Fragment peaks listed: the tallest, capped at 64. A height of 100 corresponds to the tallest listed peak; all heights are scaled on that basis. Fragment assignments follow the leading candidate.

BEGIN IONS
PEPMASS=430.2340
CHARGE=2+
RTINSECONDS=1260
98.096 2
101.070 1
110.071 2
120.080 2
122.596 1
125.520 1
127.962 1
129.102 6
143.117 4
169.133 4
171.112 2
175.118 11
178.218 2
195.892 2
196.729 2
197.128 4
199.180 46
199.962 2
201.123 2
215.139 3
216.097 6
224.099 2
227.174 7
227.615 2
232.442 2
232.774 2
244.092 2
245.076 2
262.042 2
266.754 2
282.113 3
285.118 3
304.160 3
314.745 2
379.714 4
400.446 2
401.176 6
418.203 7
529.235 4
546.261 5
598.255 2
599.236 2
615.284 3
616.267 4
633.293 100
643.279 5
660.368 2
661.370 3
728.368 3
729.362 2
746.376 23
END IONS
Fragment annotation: 175.118 y1 | 304.160 y2 | 418.203 y3 | 546.261 y4 | 633.293 y5 | 746.376 y6 | 227.174 b2 | 401.176 y3-NH3 | 529.235 y4-NH3 | 615.284 y5-H2O | 616.267 y5-NH3 | 728.368 y6-H2O | 199.180 a2 | 201.123 int(LS) | 216.097 int(SQ) | 244.092 int(NE) | 101.070 Imm-Q
Proposed peptides: {"LLSQNER": 0.99}
Modified residues: none | Calculated mass: 858.4559 Da | Precursor error: -2.9 ppm | Explained intensity: 74% | Protein match: DNA repair protein RecN (Fjoh_3465, A5FE92) | Taxon: Flavobacterium johnsoniae | Order taken from the database: none

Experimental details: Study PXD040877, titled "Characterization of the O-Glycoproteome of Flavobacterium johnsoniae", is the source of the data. Species: Flavobacterium johnsoniae UW101. Sample conditions: strain: UW101; extract: SDS-PAGE gel bands, trypsin digest. Digested with trypsin. MS/MS acquired on Orbitrap Fusion Lumos.